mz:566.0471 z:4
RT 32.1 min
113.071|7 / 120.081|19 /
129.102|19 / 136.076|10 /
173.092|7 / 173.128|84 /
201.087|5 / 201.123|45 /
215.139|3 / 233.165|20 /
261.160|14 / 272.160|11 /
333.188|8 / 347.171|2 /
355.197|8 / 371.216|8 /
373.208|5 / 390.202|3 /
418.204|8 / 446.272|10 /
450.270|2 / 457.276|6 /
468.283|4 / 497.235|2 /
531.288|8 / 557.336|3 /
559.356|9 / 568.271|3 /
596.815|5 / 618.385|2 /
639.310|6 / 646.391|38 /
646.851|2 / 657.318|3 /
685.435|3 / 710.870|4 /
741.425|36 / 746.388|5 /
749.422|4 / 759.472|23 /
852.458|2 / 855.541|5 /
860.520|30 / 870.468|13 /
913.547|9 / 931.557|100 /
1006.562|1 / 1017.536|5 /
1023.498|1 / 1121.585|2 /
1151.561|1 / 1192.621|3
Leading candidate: EAGKEAALAEVADEKMLSGLTK [high]
PTMs: none
Molecular formula: C96H165N25O35S
Monoisotopic mass: 2260.1621 Da
Explained intensity: 18%
Cleavages seen: 9 of 21
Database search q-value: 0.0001
Species: Homo sapiens
Annotation: 201.123 is y4-NH3(2+), 129.102 is y1-H2O, 173.092 is a2, 639.310 is b7-H2O, 201.087 is b2, 596.815 is y11(2+), 746.388 is y14(2+), 749.422 is y7, 710.870 is y13(2+), 568.271 is b6-H2O, 1192.621 is y11, 657.318 is b7, 618.385 is y6, 497.235 is b5-H2O, 1121.585 is y10, 1006.562 is y9

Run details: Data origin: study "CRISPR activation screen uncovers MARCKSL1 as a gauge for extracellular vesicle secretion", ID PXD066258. The origin of the sample is Homo sapiens. Digested with trypsin. The fragmentation method was HCD.